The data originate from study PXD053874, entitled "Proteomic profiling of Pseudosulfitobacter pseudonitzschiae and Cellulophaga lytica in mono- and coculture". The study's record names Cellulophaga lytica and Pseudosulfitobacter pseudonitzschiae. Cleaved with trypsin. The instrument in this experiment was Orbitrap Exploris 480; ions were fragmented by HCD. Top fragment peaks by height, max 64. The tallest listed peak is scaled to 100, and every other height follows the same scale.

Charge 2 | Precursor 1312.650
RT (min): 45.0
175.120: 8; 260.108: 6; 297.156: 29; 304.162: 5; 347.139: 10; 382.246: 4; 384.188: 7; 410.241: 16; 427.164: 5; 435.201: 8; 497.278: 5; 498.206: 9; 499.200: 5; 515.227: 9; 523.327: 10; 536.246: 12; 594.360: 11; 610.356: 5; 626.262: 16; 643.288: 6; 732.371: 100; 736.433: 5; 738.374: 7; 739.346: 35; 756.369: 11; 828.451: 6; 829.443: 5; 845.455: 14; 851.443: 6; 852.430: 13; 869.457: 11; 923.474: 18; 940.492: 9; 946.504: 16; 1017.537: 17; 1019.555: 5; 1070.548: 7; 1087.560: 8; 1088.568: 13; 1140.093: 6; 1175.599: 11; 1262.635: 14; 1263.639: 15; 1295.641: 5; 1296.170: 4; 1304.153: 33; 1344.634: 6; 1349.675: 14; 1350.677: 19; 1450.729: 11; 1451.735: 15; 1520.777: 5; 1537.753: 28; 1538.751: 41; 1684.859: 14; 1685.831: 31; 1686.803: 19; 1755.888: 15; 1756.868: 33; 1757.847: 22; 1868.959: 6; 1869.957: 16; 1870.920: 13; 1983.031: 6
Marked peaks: y1+ 175.12, y2+ 304.16, y3+ 435.20, y4+ 536.25, y6+ 732.37, y7+ 845.46, y8+ 946.50, y9+ 1017.54, y10+ 1088.57, y11+ 1175.60, y12+ 1262.64, y13+ 1349.68, y14+ 1450.73, y15+ 1537.75, y18+ 1868.96, b2+ 260.11, b3+ 347.14, b5+ 515.23, b6+ 643.29, b7+ 756.37, b8+ 869.46, b9+ 940.49, b10+ 1087.56, b4-NH3+ 427.16, b5-NH3+ 498.21, b6-NH3+ 626.26, b7-NH3+ 739.35, b8-H2O+ 851.44, b8-NH3+ 852.43, b9-NH3+ 923.47, b10-NH3+ 1070.55, p-NH3++ 1304.15, internal-PAQ 297.16, internal-SPAQ 384.19, internal-PAQL 410.24, internal-PAQLL 523.33, internal-PAQLLA 594.36, y12+ iso1 1263.64, y13+ iso1 1350.68, y14+ iso1 1451.74, y15+ iso1 1538.75
Assignment: QMSPAQLLAFSTSSSAATLPVTMER (prob. 90%)
Modifications: none
Chemical formula: C112H186N30O38S2
Matched intensity: 73%
Cleavages seen: 21 of 24
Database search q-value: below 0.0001
Source protein: Sodium:dicarboxylate symporter (Celly_2824, F0RBJ1)
Protein's organism: Cellulophaga lytica